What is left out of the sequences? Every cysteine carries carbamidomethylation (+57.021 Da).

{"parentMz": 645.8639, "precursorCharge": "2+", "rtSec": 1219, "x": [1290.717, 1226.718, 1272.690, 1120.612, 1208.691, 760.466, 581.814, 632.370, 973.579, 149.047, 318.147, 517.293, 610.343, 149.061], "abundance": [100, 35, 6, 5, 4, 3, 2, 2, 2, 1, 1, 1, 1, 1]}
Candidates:
- AVM[Oxidation]NVKKQTQK (prob. 90%)
Modifications: oxidation on M3
Elemental formula: C54H99N17O17S
Matched intensity: 69%
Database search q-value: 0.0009
Measured neutral mass: 1289.713 Da
Order taken from the database: N4-V5, K7-K11
Annotation:
1290.717 precursor
1120.612 y9
760.466 y6
632.370 y5
973.579 y8
318.147 b3
610.343 y10++

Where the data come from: Origin (species): Homo sapiens. Sample details: strain: Jurkat; material: cells; health: T-cell acute lymphoblastic leukemia; treatment: lysis with sodium deoxycholate; dose: 0.25% (w/v); extract: HLA class I immunoprecipitation (W6/32); fraction: pooled even fractions. Proteolytic digestion was not part of the sample preparation. Instrument | Orbitrap Fusion Lumos.